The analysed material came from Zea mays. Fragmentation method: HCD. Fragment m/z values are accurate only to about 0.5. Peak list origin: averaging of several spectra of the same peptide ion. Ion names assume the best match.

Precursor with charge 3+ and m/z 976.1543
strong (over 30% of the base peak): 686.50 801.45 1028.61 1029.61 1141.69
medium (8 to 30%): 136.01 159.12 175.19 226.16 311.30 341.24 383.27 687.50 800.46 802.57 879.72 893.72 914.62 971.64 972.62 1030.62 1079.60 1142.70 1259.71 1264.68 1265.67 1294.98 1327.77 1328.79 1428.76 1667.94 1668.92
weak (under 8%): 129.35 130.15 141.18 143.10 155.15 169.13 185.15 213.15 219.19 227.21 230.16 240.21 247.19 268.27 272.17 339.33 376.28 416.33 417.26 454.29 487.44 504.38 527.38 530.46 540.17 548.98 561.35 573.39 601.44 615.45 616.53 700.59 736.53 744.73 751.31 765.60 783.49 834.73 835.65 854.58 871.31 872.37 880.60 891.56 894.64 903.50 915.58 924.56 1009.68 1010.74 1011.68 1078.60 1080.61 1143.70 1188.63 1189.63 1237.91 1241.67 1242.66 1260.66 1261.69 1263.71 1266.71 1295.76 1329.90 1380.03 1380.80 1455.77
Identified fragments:
- 175.19: y1
- 416.33: y3
- 487.44: y4
- 615.45: y5
- 686.50: y6
- 801.45: y7
- 914.62: y8
- 971.64: y9
- 1028.61: y10
- 1141.69: y11
- 1327.77: y12
- 1455.77: y13
- 1667.94: y15
- 834.73: y15^2+
- 1294.98: y23^2+
- 169.13: b2
- 226.16: b3
- 339.33: b4
- 454.29: b5
- 601.44: b6
- 1009.68: b10
- 548.98: b11^2+
- 1259.71: b12
- 736.53: b14^2+
- 800.46: b15^2+
- 893.72: b16^2+
- 783.49: y7-18
- 854.58: b9-18
- 1078.60: b11-18
- 1079.60: b11-17
- 1241.67: b12-18
- 141.18: a2
- 311.30: a4
- 573.39: a6
- 136.01: Y immonium
- 159.12: W immonium
- 687.50: y6 iso1
- 802.57: y7 iso1
- 915.58: y8 iso1
- 972.62: y9 iso1
- 1029.61: y10 iso1
- 1080.61: b11-17 iso1
- 1142.70: y11 iso1
- 1260.66: b12 iso1
- 1328.79: y12 iso1
- 1668.92: y15 iso1
What it could be:
- APGIDFATVHSYPDQWLGGLDAQAQLR, 99%
PTMs: none
Formula: C132H196N36O40
Calculated mass: 2925.4410 Da
Share of listed intensity explained: 64%
Residues the ladder does not order: A1-P2, A7-H10, P13-D14, Q25-L26